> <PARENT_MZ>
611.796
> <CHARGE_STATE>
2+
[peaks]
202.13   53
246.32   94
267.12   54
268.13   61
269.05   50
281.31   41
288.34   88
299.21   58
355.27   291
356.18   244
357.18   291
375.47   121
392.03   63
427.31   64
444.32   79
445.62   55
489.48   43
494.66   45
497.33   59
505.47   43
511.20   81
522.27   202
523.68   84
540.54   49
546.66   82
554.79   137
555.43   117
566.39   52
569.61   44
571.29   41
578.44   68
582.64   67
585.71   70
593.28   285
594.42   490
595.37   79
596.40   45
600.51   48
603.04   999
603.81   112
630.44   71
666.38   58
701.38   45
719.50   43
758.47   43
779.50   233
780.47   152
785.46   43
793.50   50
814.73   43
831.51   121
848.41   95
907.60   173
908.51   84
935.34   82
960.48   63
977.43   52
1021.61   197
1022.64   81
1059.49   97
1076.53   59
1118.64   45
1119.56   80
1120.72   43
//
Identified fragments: [(202.13, "b2"), (246.32, "y2"), (288.34, "a3 or y5-H2O^2"), (299.21, "b3-NH3"), (375.47, "y3"), (427.31, "b4-NH3"), (444.32, "b4"), (522.27, "y4"), (554.79, "y9^2"), (593.28, "y5"), (603.04, "prec-H2O^2"), (630.44, "b5"), (701.38, "b6"), (779.50, "y6"), (780.47, "y6+i"), (831.51, "b7-NH3"), (848.41, "b7"), (907.60, "y7"), (908.51, "y7+i"), (960.48, "b8-NH3"), (977.43, "b8"), (1021.61, "y8"), (1022.64, "y8+i"), (1059.49, "b9-NH3"), (1076.53, "b9")]
Top hit: NSNQWAFEVK (0.99)
Matched intensity: 52% | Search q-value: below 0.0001 | Precursor neutral mass: 1221.577 Da | Order not fixed by the main ion series: none

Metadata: Species in the dataset: Bathymodiolus thermophilus and Bathymodiolus azoricus. Experimental condition: material: gill tissue. The protease here was trypsin. The fragment scans are low resolution (about ±0.5 m/z).